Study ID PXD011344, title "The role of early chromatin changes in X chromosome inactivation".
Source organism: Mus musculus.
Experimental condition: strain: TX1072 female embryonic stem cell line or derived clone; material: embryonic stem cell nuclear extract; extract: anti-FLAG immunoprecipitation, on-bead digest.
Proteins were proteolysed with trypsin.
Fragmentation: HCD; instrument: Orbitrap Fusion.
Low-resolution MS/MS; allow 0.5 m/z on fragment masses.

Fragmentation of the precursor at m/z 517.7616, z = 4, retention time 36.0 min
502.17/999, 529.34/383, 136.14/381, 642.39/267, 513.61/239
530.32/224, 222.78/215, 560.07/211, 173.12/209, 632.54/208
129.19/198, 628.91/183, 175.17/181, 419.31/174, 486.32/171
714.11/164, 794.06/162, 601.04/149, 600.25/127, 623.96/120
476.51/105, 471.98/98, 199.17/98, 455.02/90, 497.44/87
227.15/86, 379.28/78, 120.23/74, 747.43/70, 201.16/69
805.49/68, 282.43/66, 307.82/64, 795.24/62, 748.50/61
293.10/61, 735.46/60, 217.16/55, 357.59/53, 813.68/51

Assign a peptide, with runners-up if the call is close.
SRLGDLYEEEM(+15.99)RELRR - near certain

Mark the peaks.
{"y1": 175.17, "y3(2+)": 222.78, "y9(2+)": 632.54, "y10(2+)": 714.11, "y10(3+)": 476.51, "b5": 529.34, "b6": 642.39, "b7": 805.49, "b2-NH3": 227.15, "prec-H2O(4+)": 513.61, "imm Y": 136.14}

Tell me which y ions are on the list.
y1, y3, y9 and y10.